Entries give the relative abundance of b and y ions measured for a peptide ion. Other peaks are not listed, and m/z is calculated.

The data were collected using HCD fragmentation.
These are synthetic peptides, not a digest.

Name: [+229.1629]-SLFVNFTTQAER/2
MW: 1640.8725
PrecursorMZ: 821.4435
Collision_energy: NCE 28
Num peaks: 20
175.1190 98 y1
317.2022 71 b1
375.1987 14 y3
430.2863 100 b2
503.2572 12 y4
577.3547 83 b3
604.3049 16 y5
676.4232 75 b4
705.3526 26 y6
790.4661 48 b5
852.4210 30 y7
937.5345 28 b6
966.4639 67 y8
1065.5323 52 y9
1139.6299 14 b8
1212.6007 67 y10
1267.6884 20 b9
1325.6848 44 y11
1338.7255 11 b10
1467.7681 51 b11

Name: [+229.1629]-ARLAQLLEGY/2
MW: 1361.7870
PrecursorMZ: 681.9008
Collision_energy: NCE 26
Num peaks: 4
498.3318 29 b7++
562.8531 100 b8++
591.3638 43 b9++
995.6563 14 b7

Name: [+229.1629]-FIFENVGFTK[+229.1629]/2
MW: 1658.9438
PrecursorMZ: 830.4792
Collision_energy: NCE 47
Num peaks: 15
376.2757 18 y1
377.2386 100 b1
477.3234 13 y2
490.3227 39 b2
624.3918 3 y3
637.3911 16 b3
681.4133 11 y4
766.4337 16 b4
780.4817 3 y5
880.4766 11 b5
894.5247 2 y6
979.5450 2 b6
1023.5672 1 y7
1036.5665 2 b7
1170.6356 1 y8

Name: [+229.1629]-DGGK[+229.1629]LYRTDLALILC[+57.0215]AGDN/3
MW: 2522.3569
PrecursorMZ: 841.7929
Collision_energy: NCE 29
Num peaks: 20
133.0608 28 y1
248.0877 14 y2
305.1092 8 y3
345.1971 13 b1
376.1463 15 y4
536.1769 17 y5
624.8769 3 b7++
649.2610 6 y6
675.4007 2 b8++
732.9142 36 b9++
789.4562 11 b10++
824.9748 43 b11++
881.5168 100 b12++
938.0588 87 b13++
994.6009 54 b14++
1074.6162 11 b15++
1090.0908 4 y18++
1110.1348 12 b16++
1138.6455 7 b17++
1196.1589 6 b18++

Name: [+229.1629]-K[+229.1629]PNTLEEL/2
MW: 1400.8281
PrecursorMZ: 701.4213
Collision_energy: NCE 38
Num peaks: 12
132.1019 7 y1
261.1445 2 y2
450.2894 67 b4++
506.8314 53 b5++
571.3527 100 b6++
587.4281 42 b1
635.8740 46 b7++
798.5238 3 b3
815.4146 7 y7
899.5715 4 b4
1012.6555 3 b5
1141.6981 3 b6

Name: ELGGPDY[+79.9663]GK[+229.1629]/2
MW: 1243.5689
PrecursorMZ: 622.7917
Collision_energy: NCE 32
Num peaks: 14
243.1339 1 b2
376.2757 10 y1
396.1805 1 y4++
433.2972 32 y2
444.7069 100 y5++
473.2177 31 y6++
501.7284 18 y7++
558.2704 2 y8++
569.2566 1 b6
676.3268 14 y3
791.3538 9 y4
888.4066 7 y5
945.4280 2 y6
1002.4495 6 y7

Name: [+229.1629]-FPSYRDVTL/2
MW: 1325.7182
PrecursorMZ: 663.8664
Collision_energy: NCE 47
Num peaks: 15
132.1019 9 y1
233.1496 18 y2
377.2386 100 b1
427.2243 2 y7++
440.7476 7 b5++
474.2914 7 b2
475.7507 1 y8++
498.2610 17 b6++
561.3234 50 b3
603.3461 2 y5
724.3867 11 b4
766.4094 7 y6
853.4414 3 y7
950.4942 15 y8
995.5148 1 b6

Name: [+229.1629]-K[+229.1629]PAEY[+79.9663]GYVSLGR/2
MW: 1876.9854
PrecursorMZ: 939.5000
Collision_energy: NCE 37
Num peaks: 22
175.1190 20 y1
232.1404 15 y2
345.2245 10 y3
432.2565 19 y4
531.3250 6 y5
587.4281 100 b1
592.8095 6 b6++
674.3411 10 b7++
694.3882 2 y6
723.8754 7 b8++
751.4097 4 y7
755.5180 4 b3
767.3914 2 b9++
852.4442 3 b11++
884.5605 7 b4
994.4394 6 y8
1123.4819 2 y9
1127.5902 1 b5
1291.5719 35 y11
1347.6750 2 b7
1446.7434 1 b8
1703.8810 3 b11

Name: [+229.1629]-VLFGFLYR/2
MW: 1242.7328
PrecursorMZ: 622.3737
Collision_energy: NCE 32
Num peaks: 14
175.1190 85 y1
329.2386 73 b1
338.1823 8 y2
442.3227 38 b2
451.2664 4 y3
589.3911 20 b3
598.3348 4 y4
646.4125 40 b4
655.3562 24 y5
793.4810 95 b5
802.4246 44 y6
906.5651 93 b6
915.5087 100 y7
1069.6284 31 b7

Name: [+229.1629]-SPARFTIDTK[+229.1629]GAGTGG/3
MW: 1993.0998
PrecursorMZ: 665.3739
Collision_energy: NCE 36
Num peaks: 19
133.0608 8 y2
234.1084 7 y3
291.1299 2 y4
317.2022 32 b1
321.2003 18 b4++
394.7345 2 b5++
419.1885 4 y6
445.2583 5 b6++
485.2921 10 b3
501.8003 4 b7++
559.3138 100 b8++
776.4464 9 y7
788.4617 3 b5
839.4597 13 y15++
877.4941 39 y8
992.5210 11 y9
1105.6051 3 y10
1117.6204 7 b8
1353.7212 2 y12

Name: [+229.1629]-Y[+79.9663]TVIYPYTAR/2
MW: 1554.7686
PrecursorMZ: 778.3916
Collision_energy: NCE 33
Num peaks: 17
175.1190 53 y1
246.1561 12 y2
347.2037 12 y3
473.1999 27 b1
510.2671 4 y4
574.2476 18 b2
607.3198 66 y5
673.3160 38 b3
770.3832 64 y6
786.4000 100 b4
883.4672 20 y7
949.4634 79 b5
982.5356 11 y8
1046.5161 1 b6
1083.5834 17 y9
1209.5795 7 b7
1381.6642 5 b9

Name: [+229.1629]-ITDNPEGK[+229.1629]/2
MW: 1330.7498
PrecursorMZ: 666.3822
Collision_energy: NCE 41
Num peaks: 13
343.2543 41 b1
376.2757 8 y1
433.2972 50 y2
444.3019 24 b2
559.3289 100 b3
562.3398 8 y3
659.3926 81 y4
673.3718 38 b4
773.4355 51 y5
888.4624 15 y6
899.4672 21 b6
956.4886 5 b7
989.5101 35 y7